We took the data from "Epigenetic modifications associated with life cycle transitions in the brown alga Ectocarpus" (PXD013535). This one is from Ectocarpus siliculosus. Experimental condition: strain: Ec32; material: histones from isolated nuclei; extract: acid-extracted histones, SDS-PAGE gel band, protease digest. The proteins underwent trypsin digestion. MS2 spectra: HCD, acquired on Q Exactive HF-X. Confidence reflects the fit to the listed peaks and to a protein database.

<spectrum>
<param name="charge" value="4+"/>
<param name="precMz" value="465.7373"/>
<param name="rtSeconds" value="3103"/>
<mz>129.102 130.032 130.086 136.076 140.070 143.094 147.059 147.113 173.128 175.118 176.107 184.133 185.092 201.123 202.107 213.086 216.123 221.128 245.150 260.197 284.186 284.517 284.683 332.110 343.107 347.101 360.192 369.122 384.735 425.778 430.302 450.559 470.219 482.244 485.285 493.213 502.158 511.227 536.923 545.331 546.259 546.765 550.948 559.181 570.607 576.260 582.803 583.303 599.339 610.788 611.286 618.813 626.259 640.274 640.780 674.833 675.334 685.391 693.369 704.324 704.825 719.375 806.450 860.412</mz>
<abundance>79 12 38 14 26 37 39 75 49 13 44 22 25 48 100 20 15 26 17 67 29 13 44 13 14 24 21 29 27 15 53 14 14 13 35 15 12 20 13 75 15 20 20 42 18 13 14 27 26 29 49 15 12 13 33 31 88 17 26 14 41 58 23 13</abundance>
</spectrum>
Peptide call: SNHTALSDEVLNEFRK (80%)
Peak annotations: 147.11 -> y1, 693.37 -> y5, 806.45 -> y6, 618.81 -> y10^2, 511.23 -> b5, 129.10 -> y1-18, 130.09 -> y1-17, 493.21 -> b5-18